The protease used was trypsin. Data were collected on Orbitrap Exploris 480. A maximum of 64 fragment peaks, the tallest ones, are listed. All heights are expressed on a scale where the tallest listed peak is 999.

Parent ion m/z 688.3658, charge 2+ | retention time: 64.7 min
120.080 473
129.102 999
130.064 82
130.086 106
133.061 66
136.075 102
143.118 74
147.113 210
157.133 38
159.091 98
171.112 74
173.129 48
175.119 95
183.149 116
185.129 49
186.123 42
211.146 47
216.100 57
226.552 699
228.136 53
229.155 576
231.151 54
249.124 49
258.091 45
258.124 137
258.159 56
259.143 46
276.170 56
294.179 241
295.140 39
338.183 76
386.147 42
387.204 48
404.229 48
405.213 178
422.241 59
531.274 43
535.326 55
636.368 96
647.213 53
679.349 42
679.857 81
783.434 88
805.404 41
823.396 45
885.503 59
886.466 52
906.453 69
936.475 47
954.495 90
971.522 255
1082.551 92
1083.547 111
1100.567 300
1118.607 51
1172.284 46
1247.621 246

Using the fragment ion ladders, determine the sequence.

The precursor appears at m/z 688.3658 with charge 2+; its neutral mass is 1374.717 Da.

y series | from C-terminus | start H2O + H+ (19.018):
y1 147.113: +128.095 = K
y2 294.179: +147.066 = F
y3 422.241: +128.062 = Q
y4 535.326: +113.085 = L/I
y5 636.368: +101.042 = T
y6 783.434: +147.066 = F
y8 971.522: +188.088 = a gap (could be S + T, in either order)
y9 1100.567: +129.045 = E
y10 1247.621: +147.054 = F
From the last y ion to the intact peptide (MH+): 128.10 = K

The b ladder begins at 1.007 (a proton) and is read from the N-terminus:
b2 276.170: +275.163 = a gap (could be F + K, in either order)
b3 405.213: +129.043 = E
b 954.495: +549.282 = a gap of unknown composition
b 1082.551: +128.056 = Q
What remains between the final b ion and the whole peptide (MH+, less water)? 275.16 = a gap (could be F + K, in either order)

From these steps alone: KFE[gap 188.088]FTLQFK. Leu and Ile weigh the same, so both are written L.

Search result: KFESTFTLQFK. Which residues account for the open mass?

Gap 188.088 -> ST (188.080)
Calculated mass 1374.718 Da; observed 1374.717 Da.

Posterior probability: 99%
Annotated peaks:
ion	m/z
imm(F)	120.080
y1-H2O	129.102
y1-NH3	130.086
y1	147.113
internal TF	249.124
b2-H2O	258.159
b2-NH3	259.143
b2	276.170
y2	294.179
b3-H2O	387.204
y3-H2O	404.229
b3	405.213
y3	422.241
y4	535.326
y5	636.368
prec-H2O(2+)	679.349
prec-NH3(2+)	679.857
y6	783.434
b7-H2O	823.396
b8-H2O	936.475
b8	954.495
y8	971.522
b9	1082.551
y9-NH3	1083.547
y9	1100.567
y10	1247.621